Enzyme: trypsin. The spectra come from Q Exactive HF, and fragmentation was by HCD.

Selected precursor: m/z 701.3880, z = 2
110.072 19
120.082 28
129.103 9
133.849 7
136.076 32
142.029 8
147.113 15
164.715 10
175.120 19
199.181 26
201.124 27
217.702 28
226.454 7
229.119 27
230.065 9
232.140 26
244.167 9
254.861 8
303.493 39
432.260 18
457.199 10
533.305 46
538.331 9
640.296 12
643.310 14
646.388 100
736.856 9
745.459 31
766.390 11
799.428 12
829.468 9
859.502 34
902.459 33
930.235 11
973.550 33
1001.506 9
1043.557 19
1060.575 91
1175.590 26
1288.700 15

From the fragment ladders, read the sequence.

The neutral mass is 1400.761 Da for the 2+ precursor at m/z 701.3880.

y series, reading in from the C-terminus, initial value water plus a proton (19.018):
y1 175.120: +156.102 = R
y2 232.140: +57.020 = G
y4 432.260: +200.120 = possibly L/I + S, or T + V
y5 533.305: +101.045 = T
y6 646.388: +113.083 = L/I
y7 745.459: +99.071 = V
y8 859.502: +114.043 = N
y9 973.550: +114.048 = N
y10 1060.575: +87.025 = S
y12 1288.700: +228.125 = possibly D + L/I, or E + V
Remainder from the last y ion to MH+: 113.07 = L/I

Partial sequence: L<228.125>SNNVLT<200.120>GR. Read L as L or I.

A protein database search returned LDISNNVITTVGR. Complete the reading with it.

Gap 228.125 -> DI (228.111)
Gap 200.120 -> TV (200.116)
The whole peptide comes to 1400.762 Da, against 1400.761 measured.

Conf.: very high, 99%
Annotated peaks: 175.120 y1+, 232.140 y2+, 432.260 y4+, 533.305 y5+, 646.388 y6+, 745.459 y7+, 859.502 y8+, 973.550 y9+, 1060.575 y10+, 1288.700 y12+, 229.119 b2+, 1043.557 y10-NH3+, 640.296 b6-NH3+, 201.124 a2+